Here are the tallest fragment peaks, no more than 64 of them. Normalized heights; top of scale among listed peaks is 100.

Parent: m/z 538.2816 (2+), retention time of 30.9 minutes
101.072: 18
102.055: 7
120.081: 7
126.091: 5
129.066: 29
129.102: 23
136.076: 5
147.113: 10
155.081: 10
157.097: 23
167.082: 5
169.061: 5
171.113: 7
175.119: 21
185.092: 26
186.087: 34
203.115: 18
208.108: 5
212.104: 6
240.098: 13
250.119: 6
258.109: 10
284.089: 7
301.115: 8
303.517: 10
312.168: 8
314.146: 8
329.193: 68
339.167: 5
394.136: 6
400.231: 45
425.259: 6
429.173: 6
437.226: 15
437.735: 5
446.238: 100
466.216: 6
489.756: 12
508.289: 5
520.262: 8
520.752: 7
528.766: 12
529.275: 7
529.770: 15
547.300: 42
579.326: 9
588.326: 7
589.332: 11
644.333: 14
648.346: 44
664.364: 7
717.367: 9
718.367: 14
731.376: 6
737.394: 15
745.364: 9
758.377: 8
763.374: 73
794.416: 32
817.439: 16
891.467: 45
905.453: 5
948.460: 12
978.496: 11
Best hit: (+42.01)-KFNPTSPSR - 65% / K(+42.01)FNPTSPSR - 5%
Fragment assignments under the best match:
120.081: immonium F
171.113: b1
175.119: y1
446.238: y4
529.275: b4
529.770: parent-NH3^2+
644.333: y6
717.367: b6
758.377: y7
905.453: y8

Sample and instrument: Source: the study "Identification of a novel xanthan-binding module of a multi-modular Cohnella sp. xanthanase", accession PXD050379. The sample was obtained from Cohnella sp. Cleaved with trypsin. Mass spectrometer Q Exactive HF, fragmentation HCD.